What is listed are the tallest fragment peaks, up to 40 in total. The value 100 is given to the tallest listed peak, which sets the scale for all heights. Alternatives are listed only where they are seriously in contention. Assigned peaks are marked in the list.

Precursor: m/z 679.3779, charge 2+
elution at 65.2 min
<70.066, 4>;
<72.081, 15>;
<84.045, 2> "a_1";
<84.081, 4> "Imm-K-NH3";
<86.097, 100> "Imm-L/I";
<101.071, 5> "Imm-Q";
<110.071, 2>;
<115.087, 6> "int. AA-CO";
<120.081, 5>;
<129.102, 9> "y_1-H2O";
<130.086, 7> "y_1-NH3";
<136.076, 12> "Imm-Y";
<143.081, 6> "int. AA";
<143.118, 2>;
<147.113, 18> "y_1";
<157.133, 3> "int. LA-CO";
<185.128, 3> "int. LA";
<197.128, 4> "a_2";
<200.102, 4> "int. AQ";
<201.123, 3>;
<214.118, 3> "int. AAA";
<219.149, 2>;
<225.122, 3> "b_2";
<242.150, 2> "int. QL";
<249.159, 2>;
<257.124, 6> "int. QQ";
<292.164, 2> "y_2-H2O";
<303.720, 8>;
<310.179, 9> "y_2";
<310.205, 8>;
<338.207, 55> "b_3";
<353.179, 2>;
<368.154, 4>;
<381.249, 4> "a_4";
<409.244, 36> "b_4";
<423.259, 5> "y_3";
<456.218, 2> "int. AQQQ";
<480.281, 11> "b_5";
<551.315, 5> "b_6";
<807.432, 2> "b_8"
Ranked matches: {"[-17.0265]-QLLAAAQQQLYK": "secure"}
Elemental formula: C62H100N16O18
Calculated mass: 1356.7402 Da
Precursor mass error: +0.8 ppm
Backbone bonds with an ion: 9 of 11
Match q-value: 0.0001
From protein: Membrane protein insertase YidC (yidC, A0ABN9YWA0)
Residues: 117-128
Taxon: Fructobacillus tropaeoli
Order not shown by the fragments: Q1-L2

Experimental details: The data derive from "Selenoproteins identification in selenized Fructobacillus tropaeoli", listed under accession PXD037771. Sample origin: Fructobacillus tropaeoli. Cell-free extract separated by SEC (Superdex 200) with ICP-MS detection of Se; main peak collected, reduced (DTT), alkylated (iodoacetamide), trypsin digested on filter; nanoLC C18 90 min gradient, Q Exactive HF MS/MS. Experimental condition: strain: CRL 2034; material: cell-free extract; medium: MRSf; time: 24 h growth; extract: size-exclusion chromatography selenium peak fraction, trypsin digest. Digestion: trypsin. Acquisition details: instrument Q Exactive HF, fragmentation HCD.